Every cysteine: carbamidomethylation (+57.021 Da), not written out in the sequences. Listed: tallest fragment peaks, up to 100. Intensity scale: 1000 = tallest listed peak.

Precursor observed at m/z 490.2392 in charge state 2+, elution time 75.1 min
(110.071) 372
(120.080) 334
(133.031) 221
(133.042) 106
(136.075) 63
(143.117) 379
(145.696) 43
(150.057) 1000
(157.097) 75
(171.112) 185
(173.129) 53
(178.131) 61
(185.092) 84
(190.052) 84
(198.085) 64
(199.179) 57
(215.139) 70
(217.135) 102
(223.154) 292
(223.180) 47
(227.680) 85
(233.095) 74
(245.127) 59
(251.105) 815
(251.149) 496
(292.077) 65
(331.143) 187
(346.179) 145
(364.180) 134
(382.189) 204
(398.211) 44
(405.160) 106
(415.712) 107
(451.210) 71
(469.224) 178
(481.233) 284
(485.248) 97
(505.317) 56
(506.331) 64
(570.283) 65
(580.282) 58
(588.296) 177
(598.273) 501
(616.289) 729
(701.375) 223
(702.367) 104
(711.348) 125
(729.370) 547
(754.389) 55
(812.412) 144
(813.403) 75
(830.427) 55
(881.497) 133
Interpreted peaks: 150.057 (y1+), 251.105 (y2+), 251.149 (b2+), 382.189 (b3+), 469.224 (b4+), 616.289 (b5+), 729.370 (b6+), 830.427 (b7+), 415.712 (b7++), 233.095 (y2-H2O+), 346.179 (y3-H2O+), 580.282 (y5-H2O+), 364.180 (b3-H2O+), 451.210 (b4-H2O+), 598.273 (b5-H2O+), 812.412 (b7-H2O+), 223.154 (a2+), 588.296 (a5+), 701.375 (a6+), 481.233 (p-H2O++), 215.139 (int(LT)), 110.071 (imm(H)), 120.080 (imm(F))
Proposed peptides:
  HLMSFLTM (confidence 0.99)
PTMs: none
Molecular formula: C44H70N10O11S2
Matched intensity: 70%
Bonds covered: 6 of 7
Stretches of unproven order: H1-L2

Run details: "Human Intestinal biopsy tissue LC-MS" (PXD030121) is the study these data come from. The sample originates from Homo sapiens. The sample: material: colon biopsy tissue; clinical group: severe ulcerative colitis; treatment: none (no infliximab history). Enzymatic digestion was performed using trypsin. For these measurements the instrument was Orbitrap Exploris 480 and fragmentation was done by HCD.